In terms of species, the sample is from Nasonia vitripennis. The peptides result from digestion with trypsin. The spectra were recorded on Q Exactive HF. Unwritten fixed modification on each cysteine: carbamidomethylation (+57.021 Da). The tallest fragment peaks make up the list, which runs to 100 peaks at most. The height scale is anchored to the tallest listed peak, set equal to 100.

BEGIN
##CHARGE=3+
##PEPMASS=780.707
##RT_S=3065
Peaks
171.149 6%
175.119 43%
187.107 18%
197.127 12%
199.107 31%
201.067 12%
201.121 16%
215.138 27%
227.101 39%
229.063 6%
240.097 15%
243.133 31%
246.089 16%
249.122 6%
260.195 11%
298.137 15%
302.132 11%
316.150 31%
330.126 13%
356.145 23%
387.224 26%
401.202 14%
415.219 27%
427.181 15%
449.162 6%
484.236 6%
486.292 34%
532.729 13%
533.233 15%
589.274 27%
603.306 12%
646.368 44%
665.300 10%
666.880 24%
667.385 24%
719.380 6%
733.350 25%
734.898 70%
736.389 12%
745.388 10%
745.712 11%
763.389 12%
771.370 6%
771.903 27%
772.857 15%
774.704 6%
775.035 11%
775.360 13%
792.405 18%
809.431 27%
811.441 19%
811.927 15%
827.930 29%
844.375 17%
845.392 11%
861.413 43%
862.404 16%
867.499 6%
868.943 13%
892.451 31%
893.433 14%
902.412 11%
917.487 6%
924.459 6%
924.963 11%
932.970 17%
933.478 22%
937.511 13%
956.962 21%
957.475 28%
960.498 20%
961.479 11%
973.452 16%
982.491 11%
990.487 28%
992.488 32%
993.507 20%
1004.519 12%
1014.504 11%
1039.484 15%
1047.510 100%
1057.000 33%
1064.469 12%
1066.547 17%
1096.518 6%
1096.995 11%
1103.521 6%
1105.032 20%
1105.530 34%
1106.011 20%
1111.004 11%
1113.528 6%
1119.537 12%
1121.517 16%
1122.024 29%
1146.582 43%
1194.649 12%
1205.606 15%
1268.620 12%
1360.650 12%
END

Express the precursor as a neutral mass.
In daltons, 2339.099, from (m/z − 1.00728) × 3.

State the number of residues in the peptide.
The peptide is 19 residues long.

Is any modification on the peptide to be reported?
Nope.

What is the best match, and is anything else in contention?
- MNDDQDNEALKEKYPNLFR, 90%

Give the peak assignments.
[(175.119, "y1"), (229.063, "b2-NH3"), (246.089, "b2"), (646.368, "y5"), (774.704, "p-H2O+++"), (775.035, "p-NH3+++"), (792.405, "y6-NH3"), (809.431, "y6"), (811.441, "y13++"), (868.943, "y14++"), (924.459, "y15-NH3++"), (924.963, "y15-NH3++ isotope"), (932.970, "y15++"), (933.478, "y15++ isotope"), (937.511, "y7"), (990.487, "y16++"), (1039.484, "y17-NH3++"), (1066.547, "y8"), (1096.518, "y18-NH3++"), (1105.032, "y18++"), (1105.530, "y18++ isotope"), (1194.649, "y9")]
Looks chimeric with: LSDVVSVQSCPEIK/2 at m/z 780.90, with b2 201.121, y2 260.195, b3 316.150, b4 415.219, y4 486.292, y6 733.350, y7 861.413, y9 1047.510